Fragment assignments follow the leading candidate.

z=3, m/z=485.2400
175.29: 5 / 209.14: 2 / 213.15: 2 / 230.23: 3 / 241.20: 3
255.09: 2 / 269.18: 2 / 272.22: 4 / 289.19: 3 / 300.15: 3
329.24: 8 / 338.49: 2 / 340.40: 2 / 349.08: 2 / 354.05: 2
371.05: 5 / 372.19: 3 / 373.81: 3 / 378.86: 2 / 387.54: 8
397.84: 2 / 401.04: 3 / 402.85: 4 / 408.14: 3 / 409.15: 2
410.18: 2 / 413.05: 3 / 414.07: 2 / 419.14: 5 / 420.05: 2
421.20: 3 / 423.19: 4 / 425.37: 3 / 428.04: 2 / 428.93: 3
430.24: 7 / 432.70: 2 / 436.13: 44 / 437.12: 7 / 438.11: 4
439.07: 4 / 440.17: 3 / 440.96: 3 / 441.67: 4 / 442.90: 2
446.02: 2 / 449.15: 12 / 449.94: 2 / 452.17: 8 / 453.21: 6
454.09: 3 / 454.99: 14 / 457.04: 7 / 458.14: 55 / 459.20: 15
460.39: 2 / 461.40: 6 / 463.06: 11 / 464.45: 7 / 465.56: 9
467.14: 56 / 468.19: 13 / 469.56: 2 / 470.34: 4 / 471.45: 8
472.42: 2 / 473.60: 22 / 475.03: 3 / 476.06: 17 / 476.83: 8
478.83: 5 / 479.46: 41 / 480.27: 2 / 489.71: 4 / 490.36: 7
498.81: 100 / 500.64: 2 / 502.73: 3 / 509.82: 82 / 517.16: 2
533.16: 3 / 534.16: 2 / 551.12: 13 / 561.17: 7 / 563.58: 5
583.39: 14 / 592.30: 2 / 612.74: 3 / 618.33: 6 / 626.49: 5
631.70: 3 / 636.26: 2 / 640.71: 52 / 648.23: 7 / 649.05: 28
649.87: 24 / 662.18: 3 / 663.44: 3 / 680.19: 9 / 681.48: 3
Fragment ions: b(1) 329.24 | b(4)(2+) 387.54 | a(2) 430.24 | y(3) 436.13 | y(3) isotope 437.12 | b(2) 458.14 | b(2) isotope 459.20 | precursor-H2O(3+) 479.46 | y(7)(2+) 498.81 | b(6)(2+) 509.82 | y(4) 551.12 | b(7)(2+) 583.39 | b(8)(2+) 640.71 | y(5) 680.19
Best candidate: (tmt)-VEC(cam)REDFNR
ID confidence: 99%
Other candidates: none close
Modified residues: a TMT 6/10/11-plex tag on the N-terminus and carbamidomethylation on C3
Chemical formula: C57[13C]4H97N18[15N]O20S
Cleavages seen: 7 of 8
Protein: Zinc finger chaperone ZPR1 (ZPR1, P53303)
Position in protein: 110-118
Taxon: Saccharomyces cerevisiae
Observed mass: 1452.698 Da
Order not fixed by the main ion series: C3-R4

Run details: Sample organism: Saccharomyces cerevisiae. Yeast proteome changes during the heat shock response were quantified with TMT 2-plex labelling to assess the precision of peptide-level quantitation using multinotch MS3. Each labelled mix combines two conditions, was fractionated by basic-pH reversed-phase chromatography, and was analysed as a series of fractions; three such experiments were run. Recorded for this sample: run type: fraction series; method: TMT 2-plex, multinotch SPS-MS3, Orbitrap Fusion. Fragment m/z values are accurate only to about 0.5.